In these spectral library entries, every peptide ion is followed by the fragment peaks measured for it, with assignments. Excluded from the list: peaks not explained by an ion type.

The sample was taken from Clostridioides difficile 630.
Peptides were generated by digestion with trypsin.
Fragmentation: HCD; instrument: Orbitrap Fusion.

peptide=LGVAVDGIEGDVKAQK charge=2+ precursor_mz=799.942
171.111	39	b2
270.180	87	b3
341.219	98	b4
346.209	44	y3
474.303	64	y4
573.372	63	y5
745.419	60	y7
1044.565	100	y10
1159.589	100	y11
P(correct): 0.99

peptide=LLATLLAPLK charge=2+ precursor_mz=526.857
147.113	31	y1
173.091	5	AT internal
183.150	9	PL-28 internal
185.129	4	LA internal
199.181	100	a2
211.145	9	PL internal
227.176	51	b2
260.196	6	y2
268.166	19	LAT-18 internal
286.176	7	LAT internal
298.213	8	b3
339.241	5	y3-18
357.249	83	y3
381.247	9	b4-18
399.259	14	b4
428.289	31	y4
541.371	19	y5
654.458	14	y6
755.502	24	y7
826.541	58	y8
939.621	9	y9
P(correct): 0.99